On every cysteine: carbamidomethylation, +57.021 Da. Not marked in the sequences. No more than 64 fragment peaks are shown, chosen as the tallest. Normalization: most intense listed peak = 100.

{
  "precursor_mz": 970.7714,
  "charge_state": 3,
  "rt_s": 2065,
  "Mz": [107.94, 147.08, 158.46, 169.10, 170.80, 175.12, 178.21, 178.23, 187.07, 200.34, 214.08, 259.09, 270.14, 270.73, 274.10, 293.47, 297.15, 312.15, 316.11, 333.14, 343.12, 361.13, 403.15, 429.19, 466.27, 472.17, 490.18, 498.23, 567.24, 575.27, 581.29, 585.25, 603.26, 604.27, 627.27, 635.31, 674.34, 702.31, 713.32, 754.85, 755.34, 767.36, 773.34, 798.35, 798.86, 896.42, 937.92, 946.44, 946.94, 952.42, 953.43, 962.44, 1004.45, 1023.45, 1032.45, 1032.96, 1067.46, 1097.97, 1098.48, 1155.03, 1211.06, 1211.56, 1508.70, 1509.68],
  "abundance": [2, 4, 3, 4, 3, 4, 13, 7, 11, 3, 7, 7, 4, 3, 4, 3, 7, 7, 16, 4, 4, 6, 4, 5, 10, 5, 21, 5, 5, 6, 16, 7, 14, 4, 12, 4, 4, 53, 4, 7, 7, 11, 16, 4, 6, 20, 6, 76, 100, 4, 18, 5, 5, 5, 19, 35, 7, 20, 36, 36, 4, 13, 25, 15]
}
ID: SSGEEIIMGDPAQSPESKDSTEMSLER, probability 99%
Mods: none
Molecular formula: C117H192N32O50S2
Precursor mass error: +0.6 ppm
Share of listed intensity explained: 62%
Backbone bonds with an ion: 13 of 26
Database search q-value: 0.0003
Neutral mass: 2909.292 Da
Residues whose order the peaks leave open: S1-E4, G9-D10, P11-Q13, P15-K18, T21-E22, M23-E26
Marked peaks:
y17++ M+1	946.94
y17++	946.44
b11-H2O	1098.48
y19++ M+1	1032.96
y13	1508.70
b5	490.18
y20++	1097.97
y19++	1032.45
int. GEE	316.11
y13 M+1	1509.68
b6	603.26
int. PAQ	297.15
y9	1067.46
b6-H2O	585.25
y13++ M+1	755.34
b3-H2O	214.08
y13++	754.85
b4	361.13
y17-NH3++	937.92
y14++ M+1	798.86
a6	575.27
b5-H2O	472.17
b20++	1023.45
int. GEEI	429.19
y1	175.12
y14++	798.35
b4-H2O	343.12
a2	147.08
y22++	1211.06
y8	952.42
b6 M+1	604.27
y5	635.31
a4	333.14
int. SGE	274.10
int. SGEE	403.15

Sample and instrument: Experimental condition: run type: standard; material: synthetic tryptic peptide pool. Note that the data were acquired on Orbitrap Fusion ETD with HCD fragmentation. Material: synthetic peptides.